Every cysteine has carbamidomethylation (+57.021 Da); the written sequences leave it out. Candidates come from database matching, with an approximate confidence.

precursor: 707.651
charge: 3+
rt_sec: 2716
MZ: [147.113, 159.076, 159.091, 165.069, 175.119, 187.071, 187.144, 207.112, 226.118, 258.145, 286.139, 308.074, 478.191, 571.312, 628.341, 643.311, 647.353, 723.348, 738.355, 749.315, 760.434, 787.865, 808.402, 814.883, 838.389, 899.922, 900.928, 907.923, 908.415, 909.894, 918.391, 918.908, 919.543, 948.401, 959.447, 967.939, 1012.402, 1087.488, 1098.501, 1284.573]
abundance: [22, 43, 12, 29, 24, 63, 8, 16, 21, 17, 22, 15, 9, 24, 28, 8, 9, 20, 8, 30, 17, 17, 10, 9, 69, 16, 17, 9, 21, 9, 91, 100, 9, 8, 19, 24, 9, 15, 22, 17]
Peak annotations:
838.39  y14^2+
187.07  b2
159.08  a2
749.32  y6
967.94  y16^2+
147.11  y1
286.14  b3
723.35  y12^2+
959.45  y8
258.15  a3
787.87  y13^2+
159.09  immonium W
909.89  y15-NH3^2+
Top candidate: DAVCTESGWRPLPSCEEK, highly likely
Modified residues: only the fixed ones; Formula: C88H137N25O32S2; Intensity explained: 39%; Species: Homo sapiens; Observed mass: 2119.931 Da; Cleavage: one end was not made by the enzyme; Order not shown by the fragments: D1-A2, S7-R10, P11-L12, P13-E17

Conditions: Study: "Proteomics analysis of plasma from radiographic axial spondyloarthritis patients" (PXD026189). Sample: Homo sapiens. Experimental condition: material: depleted plasma; treatment: adalimumab; clinical group: axial spondyloarthritis, responder. The digesting enzyme was trypsin. The experiment used Q Exactive HF as its mass spectrometer.